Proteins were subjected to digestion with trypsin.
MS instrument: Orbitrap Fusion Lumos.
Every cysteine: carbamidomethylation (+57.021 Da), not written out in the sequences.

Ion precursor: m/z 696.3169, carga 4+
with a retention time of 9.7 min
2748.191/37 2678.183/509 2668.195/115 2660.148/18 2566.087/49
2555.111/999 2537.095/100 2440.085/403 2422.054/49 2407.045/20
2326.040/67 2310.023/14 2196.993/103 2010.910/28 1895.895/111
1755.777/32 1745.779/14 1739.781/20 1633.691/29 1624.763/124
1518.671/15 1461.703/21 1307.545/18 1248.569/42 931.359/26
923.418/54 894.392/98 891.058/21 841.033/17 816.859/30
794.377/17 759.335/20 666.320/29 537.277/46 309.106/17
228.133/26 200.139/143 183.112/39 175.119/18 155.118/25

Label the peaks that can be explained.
[(175.119, "y_1"), (200.139, "a_2"), (228.133, "b_2"), (537.277, "y_4"), (666.320, "y_5"), (794.377, "y_6"), (923.418, "y_7"), (1461.703, "y_12"), (1624.763, "y_13"), (1739.781, "y_14"), (1895.895, "y_15"), (2010.910, "y_16"), (2196.993, "y_17"), (2326.040, "y_18"), (2422.054, "y_19-18"), (2440.085, "y_19"), (2537.095, "y_20-18"), (2555.111, "y_20"), (2668.195, "y_21")]

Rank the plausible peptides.
NLDNEWDRDYGRPLDEQESQFR
Estimated confidence: 99%

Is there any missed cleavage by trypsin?
1, C-terminal to R8.